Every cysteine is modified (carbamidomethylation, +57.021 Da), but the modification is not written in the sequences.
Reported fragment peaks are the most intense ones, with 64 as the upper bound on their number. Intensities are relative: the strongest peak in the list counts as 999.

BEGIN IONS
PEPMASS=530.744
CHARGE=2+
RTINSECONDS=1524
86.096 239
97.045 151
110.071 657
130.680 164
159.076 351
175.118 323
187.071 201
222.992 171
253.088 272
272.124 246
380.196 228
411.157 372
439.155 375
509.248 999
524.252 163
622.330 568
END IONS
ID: DADHIGYNR
Conf.: very strong
Other possibilities: none in contention
Monoisotopic mass: 1059.4734 Da
Explained intensity: 72%
Marked peaks:
175.12 → y1
509.25 → y4
622.33 → y5
380.20 → y6^2
187.07 → b2
439.16 → b4
159.08 → a2
86.10 → imm. L/I
110.07 → imm. H

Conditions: Species in the dataset: Streptococcus pneumoniae TIGR4 and Streptococcus pneumoniae D39. Proteins were subjected to digestion with trypsin. Spectrometer: Q Exactive HF.